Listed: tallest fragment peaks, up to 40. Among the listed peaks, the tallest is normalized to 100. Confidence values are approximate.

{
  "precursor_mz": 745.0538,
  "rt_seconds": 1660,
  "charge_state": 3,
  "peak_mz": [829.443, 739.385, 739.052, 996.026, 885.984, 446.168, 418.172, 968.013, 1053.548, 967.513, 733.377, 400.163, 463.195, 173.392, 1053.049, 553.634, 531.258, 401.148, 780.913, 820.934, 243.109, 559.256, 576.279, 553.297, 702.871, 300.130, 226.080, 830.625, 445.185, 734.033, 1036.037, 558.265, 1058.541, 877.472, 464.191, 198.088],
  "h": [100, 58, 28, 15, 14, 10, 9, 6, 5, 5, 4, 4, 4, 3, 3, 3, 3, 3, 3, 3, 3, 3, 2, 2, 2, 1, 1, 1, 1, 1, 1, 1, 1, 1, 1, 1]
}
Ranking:
#1 QNGYIPGVRPGQATQQYLSR (confidence 90%)
Mods: none
Theoretical neutral mass: 2232.1400 Da
Cleavages seen: 7 of 19
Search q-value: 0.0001
Neutral mass: 2232.140 Da
Residues whose order the peaks leave open: G7-V8, R9-R20
Marked peaks: 226.080 = b2-NH3, 243.109 = b2, 300.130 = b3, 445.185 = b4-H2O, 446.168 = b4-NH3, 463.195 = b4, 558.265 = b5-H2O, 559.256 = b5-NH3, 576.279 = b5, 702.871 = y12++, 739.052 = p-H2O+++, 739.385 = p-NH3+++, 780.913 = y14++, 820.934 = y15-NH3++, 829.443 = y15++, 877.472 = y16-NH3++, 885.984 = y16++, 967.513 = y17++, 968.013 = y17++ isotope, 996.026 = y18++, 1053.049 = y19++, 1053.548 = y19++ isotope

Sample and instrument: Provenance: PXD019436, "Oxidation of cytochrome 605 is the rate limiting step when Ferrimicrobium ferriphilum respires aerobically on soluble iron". Source organism: Ferrimicrobium acidiphilum DSM 19497. Cells lysed in 1% SDS with sonication, reduced with TCEP, alkylated with iodoacetamide, chloroform-methanol precipitated, trypsin digested, SepPak cleaned, basic reverse phase fractionated into 12 fractions; nano C18 LC on Orbitrap Fusion, DDA HCD. Conditions of this sample: run type: fraction series; strain: DSM 19497; material: cells; fraction: basic reverse phase fraction 10. The proteins underwent trypsin digestion. The mass spectrometer used was Orbitrap Fusion, with HCD as the fragmentation method.